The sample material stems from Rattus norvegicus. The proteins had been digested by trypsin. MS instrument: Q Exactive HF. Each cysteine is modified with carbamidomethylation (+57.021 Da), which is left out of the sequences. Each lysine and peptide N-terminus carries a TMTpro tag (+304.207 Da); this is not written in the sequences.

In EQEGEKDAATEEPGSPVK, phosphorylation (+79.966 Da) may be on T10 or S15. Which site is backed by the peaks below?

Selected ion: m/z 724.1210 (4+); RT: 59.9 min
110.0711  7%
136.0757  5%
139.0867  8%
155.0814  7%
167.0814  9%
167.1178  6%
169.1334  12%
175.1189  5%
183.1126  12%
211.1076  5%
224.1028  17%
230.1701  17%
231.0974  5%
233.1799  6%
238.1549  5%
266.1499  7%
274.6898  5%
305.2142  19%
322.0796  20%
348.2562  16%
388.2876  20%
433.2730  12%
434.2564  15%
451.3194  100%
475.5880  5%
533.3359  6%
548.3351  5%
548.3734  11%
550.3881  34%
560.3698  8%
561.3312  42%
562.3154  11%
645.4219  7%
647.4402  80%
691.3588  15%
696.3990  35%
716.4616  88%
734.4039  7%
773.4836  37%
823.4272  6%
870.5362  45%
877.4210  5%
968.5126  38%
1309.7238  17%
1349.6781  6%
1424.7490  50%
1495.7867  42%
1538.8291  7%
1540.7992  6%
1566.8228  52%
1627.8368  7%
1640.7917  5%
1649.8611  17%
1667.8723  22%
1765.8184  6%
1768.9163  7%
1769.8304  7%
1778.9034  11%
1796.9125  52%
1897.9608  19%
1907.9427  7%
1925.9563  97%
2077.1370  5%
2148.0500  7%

The ion evidence from y6 at 968.5126, b11 at 1796.9125 and b12 at 1925.9563 matches a modified S15 and not a modification on T10. With the modification at S15, the peptide reads EQEGEKDAATEEPGS[+79.9663]PVK.

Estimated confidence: 0.99
Labelled peaks: 451.3194 (y1), 550.3881 (y2), 647.4402 (y3), 968.5126 (y6), 434.2564 (b1), 562.3154 (b2), 691.3588 (b3), 877.4210 (b5), 1309.7238 (b6), 1424.7490 (b7), 1495.7867 (b8), 1566.8228 (b9), 1667.8723 (b10), 1796.9125 (b11), 1925.9563 (b12), 716.4616 (y4-H3PO4), 773.4836 (y5-H3PO4), 870.5362 (y6-H3PO4), 1649.8611 (b10-H2O), 1778.9034 (b11-H2O), 1907.9427 (b12-H2O), 1538.8291 (a9), 1768.9163 (a11), 1897.9608 (a12), 155.0814 (PG internal), 231.0974 (TE internal), 322.0796 (PGS[+79.9663] internal), 548.3351 (KD internal), 734.4039 (GEKD internal), 305.2142 (tag ion)